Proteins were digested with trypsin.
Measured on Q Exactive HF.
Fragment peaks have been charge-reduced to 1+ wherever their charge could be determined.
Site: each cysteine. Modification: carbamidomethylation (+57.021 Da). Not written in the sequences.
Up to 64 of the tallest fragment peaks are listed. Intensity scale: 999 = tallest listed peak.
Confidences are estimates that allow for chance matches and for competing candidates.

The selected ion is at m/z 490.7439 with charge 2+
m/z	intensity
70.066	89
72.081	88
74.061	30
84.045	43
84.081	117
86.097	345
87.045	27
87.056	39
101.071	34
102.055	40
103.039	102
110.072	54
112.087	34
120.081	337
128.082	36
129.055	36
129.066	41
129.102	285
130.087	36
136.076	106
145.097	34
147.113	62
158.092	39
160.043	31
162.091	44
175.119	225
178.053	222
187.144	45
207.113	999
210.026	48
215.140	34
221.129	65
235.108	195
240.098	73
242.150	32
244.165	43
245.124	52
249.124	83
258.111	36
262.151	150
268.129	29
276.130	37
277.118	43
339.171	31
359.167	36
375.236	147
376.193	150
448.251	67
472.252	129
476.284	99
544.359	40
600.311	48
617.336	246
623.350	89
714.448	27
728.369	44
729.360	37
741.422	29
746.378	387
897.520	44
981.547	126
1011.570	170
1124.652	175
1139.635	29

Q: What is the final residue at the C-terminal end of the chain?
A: R, arginine.

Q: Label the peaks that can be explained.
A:
84.045: immonium E-H2O
86.097: immonium L/I
87.056: immonium N
101.071: immonium Q
102.055: immonium E
112.087: immonium R-NH3
120.081: immonium F
158.092: y1-NH3
175.119: y1
207.113: a2
235.108: b2
242.150: int. QL
245.124: y2-NH3
249.124: int. FE-CO
262.151: y2
277.118: int. FE
359.167: y3-NH3
376.193: y3
472.252: y4-NH3
600.311: y5-NH3
617.336: y5
728.369: y6-H2O
746.378: y6

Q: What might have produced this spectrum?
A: SFEQLNSR
P(correct): 99%

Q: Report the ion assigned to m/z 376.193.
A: Peak m/z 376.193 -> y3: the last 3 residues (NSR), charge 1+.

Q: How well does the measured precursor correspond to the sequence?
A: m/z calculated: 490.7434. Resulting error: +1.0 ppm.

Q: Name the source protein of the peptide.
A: Ubiquitin carboxyl-terminal hydrolase RPN11 (RPN11, P43588, Saccharomyces cerevisiae), residues 128 to 135.